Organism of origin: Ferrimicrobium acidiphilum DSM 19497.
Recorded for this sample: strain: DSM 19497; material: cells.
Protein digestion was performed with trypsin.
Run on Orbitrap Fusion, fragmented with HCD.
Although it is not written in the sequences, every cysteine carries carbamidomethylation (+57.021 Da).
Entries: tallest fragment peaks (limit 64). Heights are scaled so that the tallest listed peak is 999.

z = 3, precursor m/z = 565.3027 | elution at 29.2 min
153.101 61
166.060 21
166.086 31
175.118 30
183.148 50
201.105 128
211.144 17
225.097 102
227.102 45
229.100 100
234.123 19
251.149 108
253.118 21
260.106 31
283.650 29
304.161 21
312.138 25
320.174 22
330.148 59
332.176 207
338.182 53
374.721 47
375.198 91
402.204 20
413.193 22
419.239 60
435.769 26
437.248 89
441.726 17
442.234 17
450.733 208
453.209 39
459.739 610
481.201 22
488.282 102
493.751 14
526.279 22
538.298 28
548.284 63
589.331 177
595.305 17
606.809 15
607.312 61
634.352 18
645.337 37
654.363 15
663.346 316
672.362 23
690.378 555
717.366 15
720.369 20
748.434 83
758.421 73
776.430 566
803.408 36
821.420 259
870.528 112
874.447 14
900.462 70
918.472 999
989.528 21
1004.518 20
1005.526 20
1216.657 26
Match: IHSVEPIPMTTIAER 0.99
Bonds covered: 13 of 14
From protein: Tyrosine phenol-lyase (tpl, A0A0D8FQH8)
Position in protein: 12-26
Observed mass: 1692.886 Da
Fragment annotation:
175.118 → y1
304.161 → y2
375.198 → y3
488.282 → y4
589.331 → y5
690.378 → y6
821.420 → y7
918.472 → y8
459.739 → y8²⁺
251.149 → b2
338.182 → b3
437.248 → b4
283.650 → b5²⁺
663.346 → b6
332.176 → b6²⁺
776.430 → b7
1004.518 → b9
672.362 → y6-H2O
803.408 → y7-H2O
402.204 → y7-H2O²⁺
900.462 → y8-H2O
450.733 → y8-H2O²⁺
320.174 → b3-H2O
419.239 → b4-H2O
548.284 → b5-H2O
645.337 → b6-H2O
758.421 → b7-H2O
748.434 → a7
183.148 → internal-PI-CO
201.105 → internal-PM-CO
211.144 → internal-PI
225.097 → internal-HS
227.102 → internal-EP
229.100 → internal-PM
312.138 → internal-PMT-H2O
330.148 → internal-PMT
453.209 → internal-HSVE
1005.526 → b9 13C